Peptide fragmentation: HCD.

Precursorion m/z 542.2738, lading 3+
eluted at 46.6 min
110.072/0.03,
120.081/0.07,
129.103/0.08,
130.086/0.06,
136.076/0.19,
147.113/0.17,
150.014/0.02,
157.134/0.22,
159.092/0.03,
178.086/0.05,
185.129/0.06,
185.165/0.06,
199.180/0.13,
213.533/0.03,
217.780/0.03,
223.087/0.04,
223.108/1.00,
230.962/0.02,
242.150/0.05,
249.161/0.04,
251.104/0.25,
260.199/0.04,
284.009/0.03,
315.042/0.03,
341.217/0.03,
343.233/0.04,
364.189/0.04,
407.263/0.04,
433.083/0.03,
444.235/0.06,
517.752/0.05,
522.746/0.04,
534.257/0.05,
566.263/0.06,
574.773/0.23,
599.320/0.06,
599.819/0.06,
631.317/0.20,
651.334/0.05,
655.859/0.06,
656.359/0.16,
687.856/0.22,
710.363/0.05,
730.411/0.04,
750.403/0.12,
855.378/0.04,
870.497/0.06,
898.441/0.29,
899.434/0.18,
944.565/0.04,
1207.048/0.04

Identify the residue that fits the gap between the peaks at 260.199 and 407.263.
The step is 147.064; phenylalanine (F) has residue mass 147.068 and matches it.

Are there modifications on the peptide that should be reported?
Modified: yes (oxidation on M6).

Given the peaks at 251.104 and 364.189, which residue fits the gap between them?
They sit 113.085 apart, and that matches leucine or isoleucine (L/I) (residue mass 113.084).

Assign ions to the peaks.
147.11  y(1)+
260.20  y(2)+
407.26  y(3)+
651.33  y(5)+
750.40  y(6)+
444.24  y(7)++
517.75  y(8)++
574.77  y(9)++
631.32  y(10)++
687.86  y(11)++
251.10  b(2)+
364.19  b(3)+
129.10  y(1)-H2O+
130.09  y(1)-NH3+
566.26  y(9)-NH3++
599.32  y(10)-CH4SO++
655.86  y(11)-CH4SO++
223.11  a(2)+
341.22  internal LIN
110.07  H immonium
120.08  F immonium
136.08  Y immonium
599.82  y(10)-CH4SO++ iso1

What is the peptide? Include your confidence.
1. SYLINM(ox)HVDEFLK, very high, 99%

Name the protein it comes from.
Sestrin-3 (SESN3, P58005), residues 122 to 134.

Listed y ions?
y1, y2, y3, y5, y6, y7, y8, y9, y10 and y11.